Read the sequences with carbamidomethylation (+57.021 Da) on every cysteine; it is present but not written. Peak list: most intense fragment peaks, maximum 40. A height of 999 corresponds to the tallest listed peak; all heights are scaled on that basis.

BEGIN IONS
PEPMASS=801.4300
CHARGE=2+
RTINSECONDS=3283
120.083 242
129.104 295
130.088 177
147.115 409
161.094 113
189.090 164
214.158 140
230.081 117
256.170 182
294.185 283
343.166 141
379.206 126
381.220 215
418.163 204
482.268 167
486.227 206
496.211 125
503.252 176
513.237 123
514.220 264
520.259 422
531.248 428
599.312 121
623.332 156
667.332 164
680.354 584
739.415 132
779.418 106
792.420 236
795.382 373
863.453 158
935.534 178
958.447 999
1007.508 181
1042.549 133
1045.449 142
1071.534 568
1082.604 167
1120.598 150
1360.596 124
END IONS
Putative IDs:
#1 TRFDFPVSGLTSFK (prob. 99%)
PTMs: none
Molecular formula: C75H112N18O21
Calculated monoisotopic mass: 1600.8249 Da
Error: +12.8 ppm
Intensity explained: 38%
Cleavages seen: 8 of 13
Observed mass: 1600.845 Da
Stretches of unproven order: T1-D4, P6-V7, S8-G9
Peak annotations:
ion	m/z
y1	147.115
y2	294.185
y3	381.220
y4	482.268
y7	739.415
y9	935.534
y10	1082.604
b4	520.259
b5	667.332
b7	863.453
b9	1007.508
b10	1120.598
y1-H2O	129.104
y1-NH3	130.088
prec-H2O²⁺	792.420
imm F	120.083

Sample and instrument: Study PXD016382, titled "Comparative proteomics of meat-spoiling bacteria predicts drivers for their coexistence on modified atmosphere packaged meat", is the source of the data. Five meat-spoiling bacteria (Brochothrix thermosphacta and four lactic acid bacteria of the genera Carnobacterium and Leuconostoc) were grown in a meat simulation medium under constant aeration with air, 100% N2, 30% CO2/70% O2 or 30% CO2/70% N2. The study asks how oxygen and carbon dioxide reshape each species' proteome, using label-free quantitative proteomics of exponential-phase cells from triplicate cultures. Conditions of this sample: material: bacterial cells; medium: meat simulation medium; time: exponential growth phase. Cleavage enzyme: trypsin. For these measurements the instrument was Q Exactive HF-X and fragmentation was done by HCD.